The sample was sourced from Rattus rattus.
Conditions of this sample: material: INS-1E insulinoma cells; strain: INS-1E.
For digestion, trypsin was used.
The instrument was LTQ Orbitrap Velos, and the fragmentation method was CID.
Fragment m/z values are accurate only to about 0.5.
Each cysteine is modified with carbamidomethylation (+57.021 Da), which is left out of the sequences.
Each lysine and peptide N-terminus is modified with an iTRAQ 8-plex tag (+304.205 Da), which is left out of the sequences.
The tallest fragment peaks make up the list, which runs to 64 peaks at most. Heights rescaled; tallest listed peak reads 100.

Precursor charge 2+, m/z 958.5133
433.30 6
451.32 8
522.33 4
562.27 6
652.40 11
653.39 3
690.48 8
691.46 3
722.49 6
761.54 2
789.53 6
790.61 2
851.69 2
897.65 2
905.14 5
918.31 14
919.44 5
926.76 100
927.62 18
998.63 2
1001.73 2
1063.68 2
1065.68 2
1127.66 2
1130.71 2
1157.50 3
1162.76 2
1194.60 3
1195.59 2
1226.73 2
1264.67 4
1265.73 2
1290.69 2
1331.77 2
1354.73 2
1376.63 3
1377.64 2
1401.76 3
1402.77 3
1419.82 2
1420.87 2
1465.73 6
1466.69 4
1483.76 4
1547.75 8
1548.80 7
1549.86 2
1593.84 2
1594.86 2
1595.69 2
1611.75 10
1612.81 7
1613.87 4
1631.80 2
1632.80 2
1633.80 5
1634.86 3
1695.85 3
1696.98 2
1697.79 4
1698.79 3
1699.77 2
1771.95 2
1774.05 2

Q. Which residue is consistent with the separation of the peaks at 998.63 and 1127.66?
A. Peak-to-peak difference 129.03; matches glutamate (E), residue mass 129.04.

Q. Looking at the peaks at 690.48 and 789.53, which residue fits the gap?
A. The separation is 99.05, consistent with valine (V) at residue mass 99.07.

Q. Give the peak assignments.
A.
- y_1, 451.32
- y_2, 522.33
- b_2, 562.27
- b_3, 690.48
- b_3 M+1, 691.46
- y_4, 722.49
- b_4, 789.53
- b_4 M+1, 790.61
- b_5, 918.31
- b_5 M+1, 919.44
- y_6, 998.63
- b_6, 1065.68
- y_7, 1127.66
- b_7, 1194.60
- b_7 M+1, 1195.59
- b_8-NH3, 1264.67
- b_8-NH3 M+1, 1265.73
- y_9, 1354.73
- b_9-H2O, 1376.63
- y_10, 1483.76

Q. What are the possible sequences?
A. QEQVEM(+15.99)ESLAK
Match confidence: 99%

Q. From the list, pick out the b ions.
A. b2, b3, b4, b5, b6 and b7.

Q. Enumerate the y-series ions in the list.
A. y1, y2, y4, y6, y7, y9 and y10.

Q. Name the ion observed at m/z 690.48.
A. The ion b_3 accounts for m/z 690.48: the first 3 residues (QEQ), charge 1+.

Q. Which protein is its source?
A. MICOS complex subunit MIC60 (Immt, A0A8I6A9C1, Rattus norvegicus), residues 196 to 206.